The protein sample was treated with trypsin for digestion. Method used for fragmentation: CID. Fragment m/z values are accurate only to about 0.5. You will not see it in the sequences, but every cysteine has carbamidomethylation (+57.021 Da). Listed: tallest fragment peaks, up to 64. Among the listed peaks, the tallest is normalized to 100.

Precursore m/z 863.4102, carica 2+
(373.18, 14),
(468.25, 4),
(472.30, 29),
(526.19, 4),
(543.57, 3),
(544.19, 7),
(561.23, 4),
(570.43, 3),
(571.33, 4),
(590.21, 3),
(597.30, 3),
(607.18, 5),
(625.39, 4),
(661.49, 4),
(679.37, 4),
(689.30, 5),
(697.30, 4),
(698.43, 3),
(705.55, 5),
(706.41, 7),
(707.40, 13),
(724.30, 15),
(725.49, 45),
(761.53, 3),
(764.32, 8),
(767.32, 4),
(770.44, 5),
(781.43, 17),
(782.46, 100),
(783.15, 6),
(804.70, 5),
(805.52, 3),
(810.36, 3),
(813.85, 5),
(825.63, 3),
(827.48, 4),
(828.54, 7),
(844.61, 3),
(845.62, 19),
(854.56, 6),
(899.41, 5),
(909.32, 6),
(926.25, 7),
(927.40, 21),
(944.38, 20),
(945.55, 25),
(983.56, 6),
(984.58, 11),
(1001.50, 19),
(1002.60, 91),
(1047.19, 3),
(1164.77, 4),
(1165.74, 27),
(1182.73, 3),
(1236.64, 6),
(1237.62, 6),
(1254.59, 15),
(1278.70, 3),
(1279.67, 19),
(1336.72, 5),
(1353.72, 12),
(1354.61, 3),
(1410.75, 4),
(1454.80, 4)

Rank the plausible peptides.
1) VSEMNYGYGPGVVTSR(+10.01): 0.99

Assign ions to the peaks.
y3 +TSR(+10.01) at 373.18, y4 +V at 472.30, y5 +V at 571.33, y7 +PG at 725.49, y8 +G at 782.46, y9 +Y at 945.55, y10 +G at 1002.60, y11 +Y at 1165.74, y12 +N at 1279.67, y13 +M at 1410.75, y14++ +E at 770.44, b5 at 561.23, b6 +Y at 724.30, b7 +G at 781.43, b8 +Y at 944.38, b9 +G at 1001.50, b12 +PGV at 1254.59, b13 +V at 1353.72, b14 +T at 1454.80, y10-H2O at 984.58, b5-NH3 at 544.19, b6-H2O at 706.41, b7-NH3 at 764.32, b8-NH3 at 927.40, b9-H2O at 983.56, b12-H2O at 1236.64, b12-NH3 at 1237.62, b13-NH3 at 1336.72, b6-NH3 or y7-H2O at 707.40, p-H2O++ at 854.56, b13 isotope at 1354.61

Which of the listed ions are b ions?
b5, b6, b7, b8, b9, b12, b13 and b14.

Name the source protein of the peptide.
Staphylococcal secretory antigen ssaA2 (ssaA2, Q99RX4), residues 238 to 253.